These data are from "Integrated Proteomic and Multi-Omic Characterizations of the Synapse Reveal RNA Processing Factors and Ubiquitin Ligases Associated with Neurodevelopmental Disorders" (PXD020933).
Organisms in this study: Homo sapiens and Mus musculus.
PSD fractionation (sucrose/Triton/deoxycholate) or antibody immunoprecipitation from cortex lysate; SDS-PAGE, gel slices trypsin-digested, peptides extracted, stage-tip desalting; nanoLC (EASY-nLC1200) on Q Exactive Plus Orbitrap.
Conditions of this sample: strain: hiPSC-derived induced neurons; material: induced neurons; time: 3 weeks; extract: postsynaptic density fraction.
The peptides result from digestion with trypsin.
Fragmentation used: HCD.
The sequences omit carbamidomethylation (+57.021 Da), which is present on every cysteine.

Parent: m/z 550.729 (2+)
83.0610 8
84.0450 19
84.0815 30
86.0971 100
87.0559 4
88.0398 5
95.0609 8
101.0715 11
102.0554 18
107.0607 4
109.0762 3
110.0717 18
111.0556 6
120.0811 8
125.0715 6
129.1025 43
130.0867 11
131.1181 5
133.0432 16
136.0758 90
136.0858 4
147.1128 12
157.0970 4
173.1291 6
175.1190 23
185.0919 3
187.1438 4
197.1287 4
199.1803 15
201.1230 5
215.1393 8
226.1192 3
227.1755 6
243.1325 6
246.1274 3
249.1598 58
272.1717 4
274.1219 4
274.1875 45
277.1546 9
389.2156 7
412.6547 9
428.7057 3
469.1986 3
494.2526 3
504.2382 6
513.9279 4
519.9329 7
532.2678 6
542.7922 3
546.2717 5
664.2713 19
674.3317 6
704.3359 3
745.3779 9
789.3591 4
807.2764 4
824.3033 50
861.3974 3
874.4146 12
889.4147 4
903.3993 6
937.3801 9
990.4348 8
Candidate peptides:
#1 YLCCDDVR (confidence 99%)
PTMs: only the fixed ones
Molecular formula: C44H69N13O16S2
Explained intensity: 55%
Fragment ions:
Imm-L/I 86.0971
Imm-D 88.0398
Imm-C(cam) 133.0432
Imm-Y 136.0758
y1 175.1190
LC-CO internal 246.1274
a2 249.1598
LC internal 274.1219
y2 274.1875
b2 277.1546
y3 389.2156
y6 2+ 412.6547
y7 2+ 469.1986
y4 504.2382
y5 664.2713
y6-NH3 807.2764
y6 824.3033
y7 937.3801